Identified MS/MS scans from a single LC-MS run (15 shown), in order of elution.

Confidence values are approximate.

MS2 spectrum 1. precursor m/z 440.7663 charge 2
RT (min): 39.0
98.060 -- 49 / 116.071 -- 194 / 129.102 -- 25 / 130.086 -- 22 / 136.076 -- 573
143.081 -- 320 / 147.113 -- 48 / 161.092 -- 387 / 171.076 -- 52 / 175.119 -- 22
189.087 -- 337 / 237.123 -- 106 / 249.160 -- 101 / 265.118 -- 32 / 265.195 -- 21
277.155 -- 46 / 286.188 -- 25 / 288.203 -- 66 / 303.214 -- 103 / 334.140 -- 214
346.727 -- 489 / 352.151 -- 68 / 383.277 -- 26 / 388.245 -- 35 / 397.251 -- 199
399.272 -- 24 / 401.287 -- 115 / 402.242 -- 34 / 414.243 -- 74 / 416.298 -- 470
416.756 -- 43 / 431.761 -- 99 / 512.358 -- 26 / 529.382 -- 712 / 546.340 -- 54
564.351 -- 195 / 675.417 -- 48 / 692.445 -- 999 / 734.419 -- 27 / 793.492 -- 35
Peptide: STYLIRK [secure, 99%]
Matched intensity: 83% | Bond coverage: 6 of 6
Interpreted peaks:
y1+: 147.113
y2+: 303.214
y3+: 416.298
y4+: 529.382
y4++: 265.195
y5+: 692.445
y5++: 346.727
y6+: 793.492
y6++: 397.251
b2+: 189.087
b3+: 352.151
b6+: 734.419
y1-H2O+: 129.102
y1-NH3+: 130.086
y2-NH3+: 286.188
y3-NH3+: 399.272
y4-NH3+: 512.358
y5-NH3+: 675.417
y6-H2O++: 388.245
b2-H2O+: 171.076
b3-H2O+: 334.140
a2+: 161.092
p-H2O++: 431.761
int TY-CO: 237.123
int YL-CO: 249.160
int TY: 265.118
int YL: 277.155
int LIR: 383.277
int YLIR: 546.340
Y immonium: 136.076

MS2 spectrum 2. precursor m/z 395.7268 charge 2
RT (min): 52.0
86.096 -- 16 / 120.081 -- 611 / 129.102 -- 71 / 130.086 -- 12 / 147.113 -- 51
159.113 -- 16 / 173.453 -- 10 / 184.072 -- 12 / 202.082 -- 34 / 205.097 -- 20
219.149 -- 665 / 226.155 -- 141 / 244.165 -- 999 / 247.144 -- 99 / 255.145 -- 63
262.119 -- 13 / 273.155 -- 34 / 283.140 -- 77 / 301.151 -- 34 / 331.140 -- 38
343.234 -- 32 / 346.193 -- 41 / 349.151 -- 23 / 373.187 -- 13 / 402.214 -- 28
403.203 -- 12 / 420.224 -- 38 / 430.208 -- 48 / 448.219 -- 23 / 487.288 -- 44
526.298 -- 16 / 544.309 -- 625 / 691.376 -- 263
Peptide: VFGGSVPK [secure, 99%]
Matched intensity: 93% | Bond coverage: 6 of 7
Interpreted peaks:
y1+: 147.113
y2+: 244.165
y3+: 343.234
y5+: 487.288
y6+: 544.309
y7+: 691.376
y7++: 346.193
b2+: 247.144
b5+: 448.219
y1-H2O+: 129.102
y1-NH3+: 130.086
y2-H2O+: 226.155
y6-H2O+: 526.298
b5-H2O+: 430.208
a2+: 219.149
a5+: 420.224
int GGS-H2O: 184.072
int GGS: 202.082
int FG: 205.097
int FGG: 262.119
int GGSV: 301.151
int FGGS: 349.151
F immonium: 120.081

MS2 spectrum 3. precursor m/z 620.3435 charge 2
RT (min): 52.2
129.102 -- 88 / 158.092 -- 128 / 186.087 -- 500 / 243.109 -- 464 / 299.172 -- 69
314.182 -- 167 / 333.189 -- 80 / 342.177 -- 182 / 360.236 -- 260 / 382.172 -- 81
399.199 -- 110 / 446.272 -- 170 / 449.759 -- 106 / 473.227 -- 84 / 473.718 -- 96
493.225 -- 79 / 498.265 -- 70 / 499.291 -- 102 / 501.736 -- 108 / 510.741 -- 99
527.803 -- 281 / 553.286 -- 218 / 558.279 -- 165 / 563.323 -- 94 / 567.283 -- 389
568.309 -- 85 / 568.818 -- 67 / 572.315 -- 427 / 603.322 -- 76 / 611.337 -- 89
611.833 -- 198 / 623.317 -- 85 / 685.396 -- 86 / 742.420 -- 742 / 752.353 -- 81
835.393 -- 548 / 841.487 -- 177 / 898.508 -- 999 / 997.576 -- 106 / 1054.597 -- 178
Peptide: NAGVGVGLPDKGR [secure, 99%]
Matched intensity: 68% | Bond coverage: 9 of 12
Interpreted peaks:
y3+: 360.236
y5+: 572.315
y6+: 685.396
y7+: 742.420
y8+: 841.487
y9+: 898.508
y9++: 449.759
y10+: 997.576
y10++: 499.291
y11+: 1054.597
y11++: 527.803
y12++: 563.323
b2+: 186.087
b3+: 243.109
b4+: 342.177
b5+: 399.199
b6+: 498.265
b5-NH3+: 382.172
a2+: 158.092
a4+: 314.182
p-H2O++: 611.337
p-NH3++: 611.833

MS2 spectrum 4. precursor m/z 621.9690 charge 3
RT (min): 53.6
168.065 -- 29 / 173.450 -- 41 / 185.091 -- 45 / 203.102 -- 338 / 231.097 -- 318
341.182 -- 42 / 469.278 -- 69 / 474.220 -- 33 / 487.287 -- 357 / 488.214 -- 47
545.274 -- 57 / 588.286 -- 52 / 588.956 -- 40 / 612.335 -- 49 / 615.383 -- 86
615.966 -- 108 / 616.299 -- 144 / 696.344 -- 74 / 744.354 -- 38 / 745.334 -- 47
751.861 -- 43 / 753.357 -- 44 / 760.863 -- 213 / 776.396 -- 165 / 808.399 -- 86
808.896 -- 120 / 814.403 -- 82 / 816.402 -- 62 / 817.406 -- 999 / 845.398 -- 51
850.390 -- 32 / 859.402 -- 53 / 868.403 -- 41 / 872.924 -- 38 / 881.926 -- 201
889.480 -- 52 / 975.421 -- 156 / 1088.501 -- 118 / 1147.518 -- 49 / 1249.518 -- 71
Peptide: TEIERGQC[+58.0055]LC[+58.0055]KPGSVK [probable, 90%]
Interpreted peaks:
y5+: 487.287
y6+: 615.383
y7+: 776.396
y8+: 889.480
y12++: 696.344
y13++: 760.863
y14++: 817.406
y14+++: 545.274
y15++: 881.926
y15+++: 588.286
b2+: 231.097
b7+: 814.403
b8+: 975.421
b8++: 488.214
b9+: 1088.501
b10+: 1249.518
b15++: 859.402
y5-H2O+: 469.278
y13-H2O++: 751.861
y14-H2O++: 808.399
y14-NH3++: 808.896
y15-H2O++: 872.924
b15-H2O++: 850.390
a2+: 203.102
p-H2O+++: 615.966
p-NH3+++: 616.299
int PGSV: 341.182

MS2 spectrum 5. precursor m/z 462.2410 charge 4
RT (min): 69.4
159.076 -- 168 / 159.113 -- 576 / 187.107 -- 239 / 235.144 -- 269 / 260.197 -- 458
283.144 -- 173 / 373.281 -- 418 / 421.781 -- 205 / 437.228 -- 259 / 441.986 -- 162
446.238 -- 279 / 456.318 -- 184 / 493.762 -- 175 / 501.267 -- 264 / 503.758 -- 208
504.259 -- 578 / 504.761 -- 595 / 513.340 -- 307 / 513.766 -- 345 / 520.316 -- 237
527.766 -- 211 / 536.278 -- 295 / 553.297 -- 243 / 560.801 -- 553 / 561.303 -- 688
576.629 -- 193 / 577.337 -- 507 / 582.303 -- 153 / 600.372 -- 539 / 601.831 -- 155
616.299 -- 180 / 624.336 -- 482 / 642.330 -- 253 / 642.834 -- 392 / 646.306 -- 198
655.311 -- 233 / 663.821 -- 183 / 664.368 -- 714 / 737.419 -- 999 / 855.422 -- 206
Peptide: TGVKDDKFYQSGM(ox)LLK [secure, 99%]
Matched intensity: 39% | Bond coverage: 11 of 15
Interpreted peaks:
y2+: 260.197
y3+: 373.281
y4+: 520.316
y5+: 577.337
y6+: 664.368
y15+++: 582.303
b2+: 159.076
b5+: 501.267
b6+: 616.299
b8++: 446.238
b9++: 527.766
b12++: 663.821
y4-CH4SO+: 456.318
y5-CH4SO+: 513.340
y6-CH4SO+: 600.372
b8-H2O++: 437.228
b12-NH3++: 655.311

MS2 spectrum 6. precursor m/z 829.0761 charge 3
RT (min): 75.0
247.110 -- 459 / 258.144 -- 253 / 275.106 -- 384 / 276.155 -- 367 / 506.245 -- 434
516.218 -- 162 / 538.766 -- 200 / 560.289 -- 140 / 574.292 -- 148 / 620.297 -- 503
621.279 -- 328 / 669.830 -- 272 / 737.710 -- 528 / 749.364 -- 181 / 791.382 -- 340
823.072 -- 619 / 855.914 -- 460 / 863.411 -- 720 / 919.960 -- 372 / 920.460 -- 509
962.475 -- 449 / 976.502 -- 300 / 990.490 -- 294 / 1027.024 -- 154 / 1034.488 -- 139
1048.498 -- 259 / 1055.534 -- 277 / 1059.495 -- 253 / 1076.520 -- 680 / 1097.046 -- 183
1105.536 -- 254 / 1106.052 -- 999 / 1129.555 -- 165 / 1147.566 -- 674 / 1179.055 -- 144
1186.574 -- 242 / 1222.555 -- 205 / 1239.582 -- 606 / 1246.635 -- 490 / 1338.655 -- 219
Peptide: IC[+58.0055]TGTLKGDTVVYNVNKDTEEK [probable, 90%]
Interpreted peaks:
y2+: 276.155
y4+: 506.245
y6+: 749.364
y7+: 863.411
y8+: 962.475
y9+: 1076.520
y9++: 538.766
y10+: 1239.582
y10++: 620.297
y11+: 1338.655
y11++: 669.830
y15++: 855.914
y16++: 919.960
y17++: 976.502
y18++: 1027.024
y19++: 1055.534
y20++: 1106.052
y20+++: 737.710
y21++: 1186.574
y21+++: 791.382
b2+: 275.106
b10+: 1048.498
b11+: 1147.566
b11++: 574.292
b12+: 1246.635
b18++: 990.490
b20++: 1105.536
y2-H2O+: 258.144
y9-NH3+: 1059.495
y10-NH3+: 1222.555
y20-H2O++: 1097.046
b5-H2O+: 516.218
b11-H2O+: 1129.555
a2+: 247.110
p-H2O+++: 823.072
y16++ iso1: 920.460

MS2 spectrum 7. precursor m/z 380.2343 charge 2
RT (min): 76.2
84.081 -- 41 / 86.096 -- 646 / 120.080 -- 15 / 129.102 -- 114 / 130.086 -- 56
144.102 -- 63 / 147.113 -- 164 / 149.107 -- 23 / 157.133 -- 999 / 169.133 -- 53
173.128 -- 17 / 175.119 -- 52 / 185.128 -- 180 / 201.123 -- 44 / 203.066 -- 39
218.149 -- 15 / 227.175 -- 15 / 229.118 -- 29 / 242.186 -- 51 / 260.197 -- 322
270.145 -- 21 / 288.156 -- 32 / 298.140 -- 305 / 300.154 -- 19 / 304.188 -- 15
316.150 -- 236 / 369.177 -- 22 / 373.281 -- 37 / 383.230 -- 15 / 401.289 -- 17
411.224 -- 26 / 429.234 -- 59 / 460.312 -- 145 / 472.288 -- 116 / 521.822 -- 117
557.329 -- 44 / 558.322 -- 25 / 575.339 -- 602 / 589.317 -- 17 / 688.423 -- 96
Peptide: ALDSILK [secure, 98%]
Matched intensity: 87% | Bond coverage: 6 of 6
Interpreted peaks:
y1+: 147.113
y2+: 260.197
y3+: 373.281
y4+: 460.312
y5+: 575.339
y6+: 688.423
b2+: 185.128
b3+: 300.154
y1-H2O+: 129.102
y1-NH3+: 130.086
y2-H2O+: 242.186
y5-H2O+: 557.329
b4-H2O+: 369.177
a2+: 157.133
int SI-CO: 173.128
int SI: 201.123
int DS: 203.066
int IL: 227.175
int LD: 229.118
int LDS-H2O: 298.140
int LDS: 316.150
int LDSI: 429.234
K-NH3 immonium: 84.081
L/I immonium: 86.096

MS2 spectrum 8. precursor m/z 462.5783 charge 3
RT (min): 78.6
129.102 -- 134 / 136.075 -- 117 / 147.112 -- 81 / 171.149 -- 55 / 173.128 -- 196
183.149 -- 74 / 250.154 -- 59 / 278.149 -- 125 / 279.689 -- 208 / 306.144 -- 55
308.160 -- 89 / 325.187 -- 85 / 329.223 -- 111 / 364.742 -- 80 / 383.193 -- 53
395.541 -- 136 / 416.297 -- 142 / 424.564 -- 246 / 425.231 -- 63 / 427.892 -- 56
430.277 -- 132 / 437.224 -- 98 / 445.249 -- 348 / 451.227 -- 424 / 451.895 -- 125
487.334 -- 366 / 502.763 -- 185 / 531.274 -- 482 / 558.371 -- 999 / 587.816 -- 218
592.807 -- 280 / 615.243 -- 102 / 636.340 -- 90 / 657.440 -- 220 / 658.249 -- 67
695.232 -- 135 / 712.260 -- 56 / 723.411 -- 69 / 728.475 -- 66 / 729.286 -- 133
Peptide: NPIGDC[+58.0055]AVAALRK [probable, 90%]
Interpreted peaks:
y1+: 147.112
y3+: 416.297
y4+: 487.334
y5+: 558.371
y5++: 279.689
y6+: 657.440
y6++: 329.223
y7+: 728.475
y7++: 364.742
y8++: 445.249
y9++: 502.763
y10++: 531.274
y11++: 587.816
y12++: 636.340
y12+++: 424.564
b3+: 325.187
b6+: 658.249
b7+: 729.286
y1-H2O+: 129.102
b3-NH3+: 308.160
b7-NH3+: 712.260
int PIGD: 383.193
int PIGDC[+58.0055]A: 615.243

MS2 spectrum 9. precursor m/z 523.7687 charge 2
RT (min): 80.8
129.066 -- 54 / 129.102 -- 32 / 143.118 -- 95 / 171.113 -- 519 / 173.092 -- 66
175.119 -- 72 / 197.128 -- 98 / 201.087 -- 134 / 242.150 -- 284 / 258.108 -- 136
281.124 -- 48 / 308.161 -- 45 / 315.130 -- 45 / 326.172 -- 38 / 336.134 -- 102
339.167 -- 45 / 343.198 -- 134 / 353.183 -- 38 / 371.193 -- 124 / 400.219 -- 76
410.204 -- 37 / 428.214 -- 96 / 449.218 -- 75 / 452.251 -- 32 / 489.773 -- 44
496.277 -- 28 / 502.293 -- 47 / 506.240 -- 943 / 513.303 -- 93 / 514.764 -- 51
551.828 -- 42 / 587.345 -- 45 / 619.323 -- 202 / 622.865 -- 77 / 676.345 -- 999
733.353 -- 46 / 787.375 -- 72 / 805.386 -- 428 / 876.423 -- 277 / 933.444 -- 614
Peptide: LGAEGIGLC[+58.0055]R [probable, 90%]
Interpreted peaks:
y1+: 175.119
y2+: 336.134
y3+: 449.218
y4+: 506.240
y5+: 619.323
y6+: 676.345
y7+: 805.386
y8+: 876.423
y9+: 933.444
b2+: 171.113
b3+: 242.150
b4+: 371.193
b5+: 428.214
y7-H2O+: 787.375
b4-H2O+: 353.183
b5-H2O+: 410.204
a2+: 143.118
a4+: 343.198
a5+: 400.219
p-H2O++: 514.764
int GA: 129.066
int AE-CO: 173.092
int AE: 201.087
int GAE: 258.108
int GAEG: 315.130

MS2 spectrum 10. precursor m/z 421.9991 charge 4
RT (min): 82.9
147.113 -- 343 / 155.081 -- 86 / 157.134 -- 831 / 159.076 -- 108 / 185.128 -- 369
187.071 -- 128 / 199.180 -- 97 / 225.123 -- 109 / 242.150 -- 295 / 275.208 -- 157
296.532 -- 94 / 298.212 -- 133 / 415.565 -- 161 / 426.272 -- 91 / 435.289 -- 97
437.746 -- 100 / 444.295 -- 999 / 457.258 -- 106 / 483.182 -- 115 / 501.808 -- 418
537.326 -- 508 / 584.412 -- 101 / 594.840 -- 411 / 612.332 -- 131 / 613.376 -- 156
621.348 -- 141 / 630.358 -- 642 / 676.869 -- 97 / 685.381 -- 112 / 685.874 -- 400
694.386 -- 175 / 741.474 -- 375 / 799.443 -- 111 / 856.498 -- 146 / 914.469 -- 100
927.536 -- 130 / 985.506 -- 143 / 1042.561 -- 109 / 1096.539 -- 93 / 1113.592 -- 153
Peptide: ALLQADADFRPVLKK [secure, 99%]
Matched intensity: 73% | Bond coverage: 10 of 14
Interpreted peaks:
y1+: 147.113
y2+: 275.208
y5+: 584.412
y7++: 444.295
y7+++: 296.532
y8++: 501.808
y9++: 537.326
y10++: 594.840
y11++: 630.358
y12++: 694.386
b2+: 185.128
b3+: 298.212
b4+: 426.272
b6+: 612.332
y11-H2O++: 621.348
y12-H2O++: 685.381
y12-NH3++: 685.874
a2+: 157.134
int AD-CO: 159.076
int AD: 187.071
int LQ: 242.150

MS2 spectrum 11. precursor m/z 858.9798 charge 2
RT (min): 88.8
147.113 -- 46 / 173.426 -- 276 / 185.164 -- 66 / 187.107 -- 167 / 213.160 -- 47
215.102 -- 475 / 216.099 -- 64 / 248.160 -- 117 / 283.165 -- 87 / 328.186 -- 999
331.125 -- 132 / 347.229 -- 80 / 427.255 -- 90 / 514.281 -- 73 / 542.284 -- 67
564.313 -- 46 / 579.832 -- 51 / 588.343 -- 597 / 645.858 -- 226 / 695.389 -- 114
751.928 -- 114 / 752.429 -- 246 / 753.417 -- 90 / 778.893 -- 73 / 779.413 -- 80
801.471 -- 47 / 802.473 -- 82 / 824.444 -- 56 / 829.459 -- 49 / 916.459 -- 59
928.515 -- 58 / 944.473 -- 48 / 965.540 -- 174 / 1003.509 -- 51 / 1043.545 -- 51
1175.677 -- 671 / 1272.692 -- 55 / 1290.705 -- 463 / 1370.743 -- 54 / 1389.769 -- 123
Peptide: DVLVDPIYNNKVVTK [secure, 99%]
Matched intensity: 76% | Bond coverage: 10 of 14
Interpreted peaks:
y1+: 147.113
y2+: 248.160
y3+: 347.229
y7+: 802.473
y8+: 965.540
y10+: 1175.677
y10++: 588.343
y11+: 1290.705
y11++: 645.858
y12+: 1389.769
y12++: 695.389
y13++: 751.928
y14++: 801.471
b2+: 215.102
b3+: 328.186
b4+: 427.255
b5+: 542.284
b12+: 1370.743
y10-NH3++: 579.832
y11-H2O+: 1272.692
a2+: 187.107
int VL-CO: 185.164
int VL: 213.160

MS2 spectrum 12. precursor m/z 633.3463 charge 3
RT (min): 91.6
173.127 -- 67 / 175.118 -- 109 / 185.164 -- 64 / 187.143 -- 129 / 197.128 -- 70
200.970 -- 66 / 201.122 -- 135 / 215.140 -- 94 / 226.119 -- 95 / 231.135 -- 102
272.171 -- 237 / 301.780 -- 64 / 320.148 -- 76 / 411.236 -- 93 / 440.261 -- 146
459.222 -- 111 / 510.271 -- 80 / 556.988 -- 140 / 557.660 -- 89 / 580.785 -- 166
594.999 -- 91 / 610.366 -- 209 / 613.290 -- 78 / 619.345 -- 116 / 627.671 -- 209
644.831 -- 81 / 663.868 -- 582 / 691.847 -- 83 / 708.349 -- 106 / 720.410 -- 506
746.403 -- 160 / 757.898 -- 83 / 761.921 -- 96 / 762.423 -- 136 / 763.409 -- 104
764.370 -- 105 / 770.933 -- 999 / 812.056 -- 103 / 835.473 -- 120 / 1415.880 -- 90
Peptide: DNKTLGQFRLDGIPPAR [probable, 90%]
Matched intensity: 60% | Bond coverage: 8 of 16
Interpreted peaks:
y1+: 175.118
y4+: 440.261
y6+: 610.366
y12++: 663.868
y13++: 720.410
y14++: 770.933
y15+++: 556.988
y16+++: 594.999
b4+: 459.222
b11++: 644.831
y14-H2O++: 761.921
y14-NH3++: 762.423
p-NH3+++: 627.671
int TL-CO: 187.143
int TL-H2O: 197.128
int TL: 215.140

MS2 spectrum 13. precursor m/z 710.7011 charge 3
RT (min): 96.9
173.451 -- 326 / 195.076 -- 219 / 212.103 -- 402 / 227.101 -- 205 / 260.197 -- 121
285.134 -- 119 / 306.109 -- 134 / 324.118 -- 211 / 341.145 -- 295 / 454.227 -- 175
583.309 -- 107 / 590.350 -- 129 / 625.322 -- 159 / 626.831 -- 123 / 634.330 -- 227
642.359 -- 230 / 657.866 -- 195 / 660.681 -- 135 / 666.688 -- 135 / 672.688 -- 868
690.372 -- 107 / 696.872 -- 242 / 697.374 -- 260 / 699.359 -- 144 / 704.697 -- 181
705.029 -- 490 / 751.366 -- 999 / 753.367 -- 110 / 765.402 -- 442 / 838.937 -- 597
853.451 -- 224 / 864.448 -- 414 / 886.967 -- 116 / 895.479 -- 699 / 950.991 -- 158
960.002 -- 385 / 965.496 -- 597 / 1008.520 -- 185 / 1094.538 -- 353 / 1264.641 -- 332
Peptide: NPELFHKGLETIC[+58.0055]QTTIK [probable, 90%]
Interpreted peaks:
y2+: 260.197
y5+: 590.350
y6+: 751.366
y7+: 864.448
y8+: 965.496
y9+: 1094.538
y11+: 1264.641
y12++: 696.872
y13++: 765.402
y14++: 838.937
y15++: 895.479
y16++: 960.002
y17++: 1008.520
y17+++: 672.688
b2+: 212.103
b3+: 341.145
b4+: 454.227
b12++: 690.372
y15-NH3++: 886.967
y16-H2O++: 950.991
b2-NH3+: 195.076
b3-NH3+: 324.118
p-H2O+++: 704.697
p-NH3+++: 705.029
int PE: 227.101
int FH: 285.134
y12++ iso1: 697.374

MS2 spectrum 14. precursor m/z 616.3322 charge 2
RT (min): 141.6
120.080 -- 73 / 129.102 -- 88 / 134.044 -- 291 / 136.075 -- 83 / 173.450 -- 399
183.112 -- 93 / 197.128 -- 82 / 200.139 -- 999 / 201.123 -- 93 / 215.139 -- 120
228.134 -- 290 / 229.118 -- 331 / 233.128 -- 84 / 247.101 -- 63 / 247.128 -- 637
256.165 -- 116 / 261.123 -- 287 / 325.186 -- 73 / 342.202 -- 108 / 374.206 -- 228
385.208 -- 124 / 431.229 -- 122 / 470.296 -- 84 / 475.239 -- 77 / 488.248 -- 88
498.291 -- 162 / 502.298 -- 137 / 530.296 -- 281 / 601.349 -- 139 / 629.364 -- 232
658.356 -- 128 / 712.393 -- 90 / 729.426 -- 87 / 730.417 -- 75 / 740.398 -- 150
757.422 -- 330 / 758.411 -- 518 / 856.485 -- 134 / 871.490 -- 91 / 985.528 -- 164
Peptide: NLPYIGVVELD [secure, 99%]
Matched intensity: 70% | Bond coverage: 8 of 10
Interpreted peaks:
y1+: 134.044
y2+: 247.128
y4+: 475.239
b2+: 228.134
b3+: 325.186
b4+: 488.248
b6+: 658.356
b7+: 757.422
b8+: 856.485
b9+: 985.528
y2-H2O+: 229.118
b7-NH3+: 740.398
a2+: 200.139
a7+: 729.426
int PY-CO: 233.128
int GVV: 256.165
int PY: 261.123
int VEL: 342.202
int LPY: 374.206
int GVVE: 385.208
int PYIG: 431.229
int PYIGV: 530.296
int PYIGVV: 629.364
Y immonium: 136.075

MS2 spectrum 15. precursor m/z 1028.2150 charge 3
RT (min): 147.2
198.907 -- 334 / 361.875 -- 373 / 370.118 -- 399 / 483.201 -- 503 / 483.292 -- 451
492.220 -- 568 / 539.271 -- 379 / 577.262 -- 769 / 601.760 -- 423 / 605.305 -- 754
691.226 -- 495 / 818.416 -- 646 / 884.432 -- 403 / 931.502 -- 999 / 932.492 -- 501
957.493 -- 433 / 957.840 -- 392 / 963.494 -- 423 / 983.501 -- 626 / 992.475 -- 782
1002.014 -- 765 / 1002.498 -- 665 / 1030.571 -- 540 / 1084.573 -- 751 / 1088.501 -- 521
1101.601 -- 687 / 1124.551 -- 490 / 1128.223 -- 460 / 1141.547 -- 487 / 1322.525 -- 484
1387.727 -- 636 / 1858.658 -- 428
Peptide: KDFGEPPLVTPSSQIVGTQAVLNVIMGER [probable, 90%]
Matched intensity: 40% | Bond coverage: 10 of 28
Interpreted peaks:
y4+: 492.220
y5+: 605.305
y7+: 818.416
y8+: 931.502
y9+: 1030.571
y10+: 1101.601
y13+: 1387.727
b5+: 577.262
b9+: 983.501
b10+: 1084.573

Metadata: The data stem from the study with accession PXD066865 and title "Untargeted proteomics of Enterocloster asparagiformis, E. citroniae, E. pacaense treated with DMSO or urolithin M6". Proteins were cut into peptides with trypsin. Acquisition was done on Orbitrap Fusion.